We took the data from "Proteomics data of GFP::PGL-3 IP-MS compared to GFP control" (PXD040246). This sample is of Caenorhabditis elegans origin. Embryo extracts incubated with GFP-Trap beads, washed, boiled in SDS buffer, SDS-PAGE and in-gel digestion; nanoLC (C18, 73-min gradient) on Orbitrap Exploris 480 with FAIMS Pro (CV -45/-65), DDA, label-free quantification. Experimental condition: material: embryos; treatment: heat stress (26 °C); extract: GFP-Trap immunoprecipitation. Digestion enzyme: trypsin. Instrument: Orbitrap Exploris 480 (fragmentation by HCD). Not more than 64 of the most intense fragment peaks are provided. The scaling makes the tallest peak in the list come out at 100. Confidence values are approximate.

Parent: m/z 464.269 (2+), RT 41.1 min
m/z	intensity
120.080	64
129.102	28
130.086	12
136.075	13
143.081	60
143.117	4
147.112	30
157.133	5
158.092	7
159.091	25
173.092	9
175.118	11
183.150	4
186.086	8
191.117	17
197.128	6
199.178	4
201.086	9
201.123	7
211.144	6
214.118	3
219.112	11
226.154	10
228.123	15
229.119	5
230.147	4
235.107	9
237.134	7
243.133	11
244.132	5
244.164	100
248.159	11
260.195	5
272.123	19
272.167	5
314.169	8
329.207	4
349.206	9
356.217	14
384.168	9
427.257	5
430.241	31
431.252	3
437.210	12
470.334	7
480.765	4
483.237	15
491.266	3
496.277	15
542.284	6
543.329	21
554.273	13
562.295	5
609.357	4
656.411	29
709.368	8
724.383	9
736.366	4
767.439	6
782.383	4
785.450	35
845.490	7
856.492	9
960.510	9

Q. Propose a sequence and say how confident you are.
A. AAELLWPK
Estimated probability: 0.99

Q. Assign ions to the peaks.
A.
y1+: 147.112
y2+: 244.164
y3+: 430.241
y4+: 543.329
y4++: 272.167
y5+: 656.411
y6+: 785.450
y7+: 856.492
b2+: 143.081
b3+: 272.123
y1-H2O+: 129.102
y1-NH3+: 130.086
y2-H2O+: 226.154
y6-H2O+: 767.439
a3+: 244.132
internal-AE-CO: 173.092
internal-AE: 201.086
internal-EL: 243.133
internal-AEL: 314.169
internal-ELL: 356.217
imm W: 159.091

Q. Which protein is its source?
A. Dynein heavy chain 7, axonemal (CELE_W05H9.2, Q23178), residues 542 to 549.

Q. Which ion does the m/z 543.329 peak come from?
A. Identity of m/z 543.329: y4+ - the last 4 residues (LWPK), charge 1+.

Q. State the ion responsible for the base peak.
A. m/z 244.164 represents y2+, namely the last 2 residues (PK), charge 1+.